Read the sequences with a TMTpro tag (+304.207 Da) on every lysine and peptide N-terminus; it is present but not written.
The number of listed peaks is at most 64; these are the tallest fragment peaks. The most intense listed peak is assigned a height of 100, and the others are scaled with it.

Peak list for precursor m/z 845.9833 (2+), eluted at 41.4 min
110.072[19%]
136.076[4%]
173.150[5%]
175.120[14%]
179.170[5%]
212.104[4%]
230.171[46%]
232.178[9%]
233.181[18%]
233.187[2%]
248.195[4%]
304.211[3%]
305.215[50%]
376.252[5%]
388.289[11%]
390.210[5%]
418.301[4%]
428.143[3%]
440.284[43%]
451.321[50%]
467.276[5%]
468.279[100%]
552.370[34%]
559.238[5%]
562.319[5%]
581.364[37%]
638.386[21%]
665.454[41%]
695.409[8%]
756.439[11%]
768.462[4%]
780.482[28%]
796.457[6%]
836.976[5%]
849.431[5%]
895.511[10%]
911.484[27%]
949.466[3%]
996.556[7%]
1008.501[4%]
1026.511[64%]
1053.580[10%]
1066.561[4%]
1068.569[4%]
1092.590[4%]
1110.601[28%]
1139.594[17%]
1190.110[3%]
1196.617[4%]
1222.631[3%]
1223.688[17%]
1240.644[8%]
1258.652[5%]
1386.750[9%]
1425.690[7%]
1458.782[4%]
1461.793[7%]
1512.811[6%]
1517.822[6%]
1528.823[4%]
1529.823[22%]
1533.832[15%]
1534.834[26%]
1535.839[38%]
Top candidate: YLGGTDDLTK
Probability correct: 0.99
Modified residues: only the fixed ones; Molecular formula: C63[13C]14H125N13[15N]4O24; Matched intensity: 64%; Backbone bonds with an ion: 9 of 9; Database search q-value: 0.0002; Source protein: Carboxylesterase 1D (Ces1d, Q8VCT4); Location: 401-410; Observed mass: 1689.952 Da; Order taken from the database: none
Explained peaks: 136.08 is imm Y | 305.22 is intact tag | 440.28 is a_1 | 451.32 is y_1 | 468.28 is b_1 | 552.37 is y_2 | 581.36 is b_2 | 638.39 is b_3 | 665.45 is y_3 | 695.41 is b_4 | 768.46 is a_5 | 780.48 is y_4 | 796.46 is b_5 | 836.98 is precursor-H2O^2 | 895.51 is y_5 | 911.48 is b_6 | 996.56 is y_6 | 1008.50 is b_7-H2O | 1026.51 is b_7 | 1053.58 is y_7 | 1092.59 is y_8-H2O | 1110.60 is y_8 | 1139.59 is b_8 | 1222.63 is b_9-H2O | 1223.69 is y_9 | 1240.64 is b_9

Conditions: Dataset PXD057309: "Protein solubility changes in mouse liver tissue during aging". Sample: Mus musculus. Recorded for this sample: run type: fraction series; material: liver; fraction: 40. Digestion was done with trypsin. Recorded with HCD fragmentation (instrument: Orbitrap Exploris 480).